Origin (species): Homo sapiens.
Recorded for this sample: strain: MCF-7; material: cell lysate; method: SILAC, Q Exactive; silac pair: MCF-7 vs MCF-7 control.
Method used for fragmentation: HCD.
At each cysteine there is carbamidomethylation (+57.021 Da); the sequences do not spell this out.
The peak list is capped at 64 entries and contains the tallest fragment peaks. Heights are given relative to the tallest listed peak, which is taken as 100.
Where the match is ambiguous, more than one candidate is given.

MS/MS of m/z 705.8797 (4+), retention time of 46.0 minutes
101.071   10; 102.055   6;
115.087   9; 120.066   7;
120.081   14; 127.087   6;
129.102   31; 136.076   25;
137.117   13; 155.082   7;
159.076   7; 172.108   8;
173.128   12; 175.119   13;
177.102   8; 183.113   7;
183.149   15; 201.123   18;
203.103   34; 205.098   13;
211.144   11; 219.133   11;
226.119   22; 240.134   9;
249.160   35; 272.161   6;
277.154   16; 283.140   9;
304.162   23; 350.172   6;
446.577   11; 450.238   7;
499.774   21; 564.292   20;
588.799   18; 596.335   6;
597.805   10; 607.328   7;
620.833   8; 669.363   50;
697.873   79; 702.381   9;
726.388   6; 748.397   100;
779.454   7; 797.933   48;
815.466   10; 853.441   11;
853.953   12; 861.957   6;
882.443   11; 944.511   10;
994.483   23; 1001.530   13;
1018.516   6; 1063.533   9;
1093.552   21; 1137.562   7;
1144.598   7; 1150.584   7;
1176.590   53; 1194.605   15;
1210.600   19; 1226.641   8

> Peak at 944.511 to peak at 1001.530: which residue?
The difference is 57.019, which corresponds to glycine (G), residue mass 57.021.

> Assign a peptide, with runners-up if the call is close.
IYEKPLAEGPQVTGPIEVPAARAEER
Assignment confidence: almost certain
Next best: none in contention

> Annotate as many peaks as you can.
101.071,immonium Q
102.055,immonium E
127.087,int GP-CO
136.076,immonium Y
155.082,int GP
159.076,int TG
173.128,int VT-CO
175.119,y(1)
183.113,int VT-H2O
183.149,int PL-CO
201.123,int VT
211.144,int PL
226.119,int PQ
240.134,int PAA
249.160,a(2)
277.154,b(2)
283.140,int GPQ
304.162,y(2)
446.577,y(12)(3+)
450.238,y(8)(2+)
499.774,y(9)(2+)
564.292,y(10)(2+)
607.328,y(17)(3+)
620.833,y(11)(2+)
669.363,y(12)(2+)
697.873,y(13)(2+)
748.397,y(14)(2+)
797.933,y(15)(2+)
815.466,b(7)
853.441,y(16)-NH3(2+)
861.957,y(16)(2+)
882.443,y(8)-NH3
944.511,b(8)
1001.530,b(9)
1226.641,b(11)

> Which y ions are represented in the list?
y1, y2, y8, y9, y10, y11, y12, y13, y14, y15, y16 and y17.

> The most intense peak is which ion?
The ion y(14)(2+) accounts for m/z 748.397: the last 14 residues (TGPIEVPAARAEER), charge 2+.

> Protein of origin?
Cysteine-rich protein 2 (CRIP2, P52943), residues 76 to 101.